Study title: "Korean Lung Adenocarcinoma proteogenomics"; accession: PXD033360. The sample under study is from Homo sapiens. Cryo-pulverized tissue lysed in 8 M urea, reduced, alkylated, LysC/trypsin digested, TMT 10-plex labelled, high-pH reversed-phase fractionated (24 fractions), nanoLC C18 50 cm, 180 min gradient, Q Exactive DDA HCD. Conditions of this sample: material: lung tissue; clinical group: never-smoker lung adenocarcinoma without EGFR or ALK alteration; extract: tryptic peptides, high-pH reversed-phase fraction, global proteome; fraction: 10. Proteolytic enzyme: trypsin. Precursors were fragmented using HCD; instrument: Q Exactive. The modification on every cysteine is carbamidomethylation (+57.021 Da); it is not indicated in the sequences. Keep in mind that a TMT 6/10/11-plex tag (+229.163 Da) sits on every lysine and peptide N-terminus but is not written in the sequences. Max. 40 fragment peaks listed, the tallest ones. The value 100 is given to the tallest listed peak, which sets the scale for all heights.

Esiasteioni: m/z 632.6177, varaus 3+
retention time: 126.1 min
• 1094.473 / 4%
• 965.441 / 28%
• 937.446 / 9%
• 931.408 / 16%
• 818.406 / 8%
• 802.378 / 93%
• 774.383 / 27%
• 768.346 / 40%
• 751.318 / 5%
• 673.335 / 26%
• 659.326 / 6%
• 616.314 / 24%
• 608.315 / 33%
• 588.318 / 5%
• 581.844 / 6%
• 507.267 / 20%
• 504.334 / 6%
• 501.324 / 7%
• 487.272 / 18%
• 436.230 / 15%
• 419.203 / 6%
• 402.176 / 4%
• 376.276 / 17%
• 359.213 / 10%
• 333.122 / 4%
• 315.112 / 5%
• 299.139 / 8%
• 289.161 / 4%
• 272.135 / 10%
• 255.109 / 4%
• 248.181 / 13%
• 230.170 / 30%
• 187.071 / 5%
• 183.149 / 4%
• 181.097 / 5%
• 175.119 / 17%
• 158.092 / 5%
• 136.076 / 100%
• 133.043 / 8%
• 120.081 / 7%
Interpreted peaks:
- 175.12: y1
- 289.16: y2
- 436.23: y3
- 507.27: y4
- 608.32: y5
- 768.35: y6
- 931.41: y7
- 1094.47: y8
- 359.21: b1
- 487.27: b2
- 616.31: b3
- 673.34: b4
- 802.38: b5
- 965.44: b6
- 158.09: y1-17
- 272.14: y2-17
- 419.20: y3-17
- 751.32: y6-17
- 588.32: a3
- 774.38: a5
- 937.45: a6
- 187.07: internal EG
- 315.11: internal CTA-18
- 333.12: internal CTA
- 120.08: F immonium
- 133.04: C(cam) immonium
- 136.08: Y immonium
- 230.17: cleaved tag
ID: EQEGEYYCTAFNR
Confidence: 99%
Other contenders: none
Mods: only the fixed ones
Formula: C79[13C]4H119N20[15N]O28S
Mass error: -2.4 ppm
Share of listed intensity explained: 87%
Cleavages seen: 12 of 12
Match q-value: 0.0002
Precursor neutral mass: 1894.831 Da
Order not fixed by the main ion series: none